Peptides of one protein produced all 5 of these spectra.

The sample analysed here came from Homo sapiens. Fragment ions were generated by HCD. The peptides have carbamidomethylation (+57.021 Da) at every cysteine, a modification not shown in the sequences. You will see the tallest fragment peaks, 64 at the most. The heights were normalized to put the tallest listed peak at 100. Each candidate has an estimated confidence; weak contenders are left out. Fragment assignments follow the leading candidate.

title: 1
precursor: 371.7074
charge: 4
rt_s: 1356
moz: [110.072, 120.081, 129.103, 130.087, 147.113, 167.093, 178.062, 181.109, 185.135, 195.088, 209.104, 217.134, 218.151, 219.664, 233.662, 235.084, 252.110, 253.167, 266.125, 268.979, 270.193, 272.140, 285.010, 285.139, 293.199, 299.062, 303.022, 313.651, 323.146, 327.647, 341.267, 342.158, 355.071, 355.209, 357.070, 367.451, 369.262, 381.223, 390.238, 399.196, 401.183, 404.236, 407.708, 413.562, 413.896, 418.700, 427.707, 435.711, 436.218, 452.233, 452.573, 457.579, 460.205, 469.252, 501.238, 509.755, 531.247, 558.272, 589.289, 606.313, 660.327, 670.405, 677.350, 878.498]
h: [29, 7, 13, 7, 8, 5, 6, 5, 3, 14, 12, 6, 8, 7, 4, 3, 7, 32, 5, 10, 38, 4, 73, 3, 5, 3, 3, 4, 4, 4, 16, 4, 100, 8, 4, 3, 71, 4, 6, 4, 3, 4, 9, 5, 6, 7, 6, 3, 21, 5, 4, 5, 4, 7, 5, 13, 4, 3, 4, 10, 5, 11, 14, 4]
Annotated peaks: 110.07 H immonium; 120.08 F immonium; 129.10 y1-H2O; 130.09 y1-NH3; 147.11 y1; 167.09 internal-GH-CO; 181.11 internal-HA-CO; 185.14 b3 2+; 195.09 internal-GH; 209.10 internal-HA; 218.15 y2; 233.66 b4 2+; 252.11 internal-HN; 253.17 b2-NH3; 266.13 internal-GHA; 270.19 b2; 272.14 y7 3+; 323.15 internal-AHN; 341.27 a3; 342.16 internal-FGH; 355.21 y3; 367.45 p-NH3 4+; 369.26 b3; 399.20 y7-NH3 2+; 404.24 b7 2+; 407.71 y7 2+; 427.71 y8-NH3 2+; 436.22 y8 2+; 457.58 y12 3+; 460.21 internal-HAHN; 469.25 y4; 501.24 y9-NH3 2+; 509.76 y9 2+; 589.29 y5-NH3; 606.31 y5; 660.33 y6-NH3; 670.41 b6; 677.35 y6; 878.50 b8
Candidate sequences:
1) IRVPFGHAHNHAK: 99%

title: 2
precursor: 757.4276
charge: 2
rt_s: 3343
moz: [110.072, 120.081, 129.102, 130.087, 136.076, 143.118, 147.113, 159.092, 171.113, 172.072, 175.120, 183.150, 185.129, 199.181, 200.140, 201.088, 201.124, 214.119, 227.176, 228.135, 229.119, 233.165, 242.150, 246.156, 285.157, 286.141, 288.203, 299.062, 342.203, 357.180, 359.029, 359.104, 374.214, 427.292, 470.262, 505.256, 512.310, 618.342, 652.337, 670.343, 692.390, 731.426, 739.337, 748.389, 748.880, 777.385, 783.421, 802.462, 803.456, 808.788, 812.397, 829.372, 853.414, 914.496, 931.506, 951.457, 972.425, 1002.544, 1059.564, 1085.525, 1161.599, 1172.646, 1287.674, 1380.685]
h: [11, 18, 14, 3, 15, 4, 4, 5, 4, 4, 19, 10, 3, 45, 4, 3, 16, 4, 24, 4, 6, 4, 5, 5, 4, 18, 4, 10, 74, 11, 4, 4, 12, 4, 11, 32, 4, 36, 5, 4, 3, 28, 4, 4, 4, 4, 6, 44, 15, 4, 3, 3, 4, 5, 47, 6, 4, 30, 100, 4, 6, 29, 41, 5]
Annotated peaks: 143.12 internal-LG-CO; 171.11 internal-LG; 175.12 y1; 185.13 internal-AL; 199.18 a2; 201.09 internal-AE; 201.12 internal-LD-CO; 227.18 b2; 229.12 internal-LD; 242.15 internal-LGA; 246.16 y2; 286.14 internal-DLG; 342.20 b3; 357.18 internal-DLGA; 374.21 y3; 505.26 y4; 512.31 b5; 618.34 y5; 731.43 y6; 783.42 b8; 802.46 y7; 931.51 y8; 1002.54 y9; 1059.56 y10; 1172.65 y11; 1287.67 y12
Candidate sequences:
1) ILDLGAEALIMQAR: 99%

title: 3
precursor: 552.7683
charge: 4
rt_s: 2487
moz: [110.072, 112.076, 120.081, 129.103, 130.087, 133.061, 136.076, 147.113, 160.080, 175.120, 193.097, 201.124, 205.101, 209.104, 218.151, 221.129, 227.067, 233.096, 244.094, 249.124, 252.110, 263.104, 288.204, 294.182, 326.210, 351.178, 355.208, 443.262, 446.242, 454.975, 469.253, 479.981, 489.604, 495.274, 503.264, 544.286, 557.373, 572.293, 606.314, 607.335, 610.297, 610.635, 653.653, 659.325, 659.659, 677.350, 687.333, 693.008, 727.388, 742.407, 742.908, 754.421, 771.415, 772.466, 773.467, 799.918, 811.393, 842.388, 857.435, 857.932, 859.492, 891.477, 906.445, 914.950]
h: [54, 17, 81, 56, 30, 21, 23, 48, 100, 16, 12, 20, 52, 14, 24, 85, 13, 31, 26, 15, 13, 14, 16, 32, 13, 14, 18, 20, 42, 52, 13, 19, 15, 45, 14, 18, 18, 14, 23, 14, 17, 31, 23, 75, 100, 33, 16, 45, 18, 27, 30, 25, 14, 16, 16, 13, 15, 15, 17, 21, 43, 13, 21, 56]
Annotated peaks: 110.07 H immonium; 120.08 F immonium; 129.10 y1-H2O; 130.09 y1-NH3; 147.11 y1; 201.12 y2-NH3; 205.10 a2; 218.15 y2; 233.10 b2; 355.21 y3; 469.25 y4; 495.27 y13 3+; 606.31 y5; 610.30 y16 3+; 610.64 y16 3+ M+1; 659.33 y17 3+; 659.66 y17 3+ M+1; 677.35 y6; 693.01 y18 3+; 742.41 y13 2+; 742.91 y13 2+ M+1; 799.92 y14 2+; 857.44 y15 2+; 857.93 y15 2+ M+1; 914.95 y16 2+
Candidate sequences:
1) MTFDDDIRVPFGHAHNHAK: 99%

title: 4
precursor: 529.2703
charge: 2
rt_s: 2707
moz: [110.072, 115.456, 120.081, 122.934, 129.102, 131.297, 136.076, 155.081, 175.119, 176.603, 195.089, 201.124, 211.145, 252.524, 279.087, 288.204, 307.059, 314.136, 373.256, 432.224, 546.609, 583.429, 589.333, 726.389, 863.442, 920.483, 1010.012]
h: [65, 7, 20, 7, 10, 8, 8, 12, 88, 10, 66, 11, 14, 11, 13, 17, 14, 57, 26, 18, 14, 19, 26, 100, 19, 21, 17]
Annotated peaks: 110.07 H immonium; 175.12 y1; 195.09 b2; 314.14 b3-H2O; 373.26 y3; 432.22 y7 2+; 589.33 y5; 726.39 y6; 863.44 y7; 920.48 y8
Candidate sequences:
1) HGHHTDVVR: 99%

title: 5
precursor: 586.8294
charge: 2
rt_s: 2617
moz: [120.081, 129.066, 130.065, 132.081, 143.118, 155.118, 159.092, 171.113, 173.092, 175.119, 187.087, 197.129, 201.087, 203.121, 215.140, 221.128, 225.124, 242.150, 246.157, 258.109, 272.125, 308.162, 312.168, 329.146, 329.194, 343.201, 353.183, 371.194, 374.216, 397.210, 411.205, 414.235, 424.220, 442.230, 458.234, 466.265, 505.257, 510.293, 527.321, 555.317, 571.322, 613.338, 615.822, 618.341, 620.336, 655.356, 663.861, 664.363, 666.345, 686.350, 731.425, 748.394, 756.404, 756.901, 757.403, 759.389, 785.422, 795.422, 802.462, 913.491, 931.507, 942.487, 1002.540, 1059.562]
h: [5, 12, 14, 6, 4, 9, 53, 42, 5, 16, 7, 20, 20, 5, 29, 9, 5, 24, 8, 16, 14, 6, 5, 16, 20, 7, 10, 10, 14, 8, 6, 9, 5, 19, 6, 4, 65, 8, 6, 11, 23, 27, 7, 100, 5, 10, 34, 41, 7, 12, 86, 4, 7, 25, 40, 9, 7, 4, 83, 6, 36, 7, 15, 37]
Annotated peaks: 129.07 internal-GA; 143.12 a2; 171.11 b2; 173.09 internal-AE-CO; 175.12 y1; 201.09 internal-AE; 242.15 b3; 246.16 y2; 258.11 internal-GAE; 272.13 internal-AEA; 329.15 internal-GAEA; 343.20 a4; 353.18 b4-H2O; 371.19 b4; 374.22 y3; 414.24 a5; 424.22 b5-H2O; 442.23 b5; 505.26 y4; 527.32 a6; 555.32 b6; 618.34 y5; 731.43 y6; 802.46 y7; 913.49 y8-H2O; 931.51 y8; 1002.54 y9; 1059.56 y10
Candidate sequences:
1) LGAEALIMQAR: 99%

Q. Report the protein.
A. Armadillo repeat-containing protein 6 (ARMC6, Q6NXE6).

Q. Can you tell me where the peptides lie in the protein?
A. HGHHTDVVR (232-240), MTFDDDIRVPFGHAHNHAK (249-267), IRVPFGHAHNHAK (255-267), ILDLGAEALIMQAR (452-465), LGAEALIMQAR (455-465).

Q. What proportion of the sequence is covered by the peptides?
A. In residues: 42 of 501, or 8%.